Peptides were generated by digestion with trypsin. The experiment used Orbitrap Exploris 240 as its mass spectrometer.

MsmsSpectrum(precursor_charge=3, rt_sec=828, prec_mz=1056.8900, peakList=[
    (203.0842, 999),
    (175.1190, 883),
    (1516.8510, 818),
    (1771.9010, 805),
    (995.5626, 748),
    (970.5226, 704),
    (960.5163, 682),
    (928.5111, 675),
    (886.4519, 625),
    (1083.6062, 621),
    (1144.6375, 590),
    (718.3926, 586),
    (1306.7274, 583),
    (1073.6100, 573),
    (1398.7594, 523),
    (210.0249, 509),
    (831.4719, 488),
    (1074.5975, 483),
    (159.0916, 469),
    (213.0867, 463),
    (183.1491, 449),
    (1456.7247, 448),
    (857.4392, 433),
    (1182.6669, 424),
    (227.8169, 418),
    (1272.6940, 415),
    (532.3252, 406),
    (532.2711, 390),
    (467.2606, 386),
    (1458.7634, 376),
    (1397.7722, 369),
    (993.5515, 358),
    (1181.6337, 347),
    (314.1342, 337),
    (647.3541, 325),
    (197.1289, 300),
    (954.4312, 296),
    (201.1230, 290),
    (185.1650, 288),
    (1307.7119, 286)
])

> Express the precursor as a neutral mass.
Mass (neutral) 3167.648 Da, computed as (m/z − 1.00728) × 3.

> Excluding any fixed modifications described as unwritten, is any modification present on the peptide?
None to report.

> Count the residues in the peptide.
The peptide has 29 residues.

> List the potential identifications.
KLGVDTDQLLVSQPDTGEQALEIADMLIR
Match confidence: 99%
Alternatives: none close

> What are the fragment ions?
175.1190  y1
532.3252  y4
647.3541  y5
718.3926  y6
831.4719  y7
960.5163  y8
1073.6100  y9
1144.6375  y10
1272.6940  y11
1458.7634  y13
1771.9010  y16
886.4519  y16^2
857.4392  b8
970.5226  b9
1083.6062  b10
1182.6669  b11
1397.7722  b13
213.0867  internal PD
314.1342  internal PDT

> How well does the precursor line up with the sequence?
Theoretical m/z 1056.8867; mass error +3.1 ppm.

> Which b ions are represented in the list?
b8, b9, b10, b11 and b13.

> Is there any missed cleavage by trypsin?
1 altogether: after K1.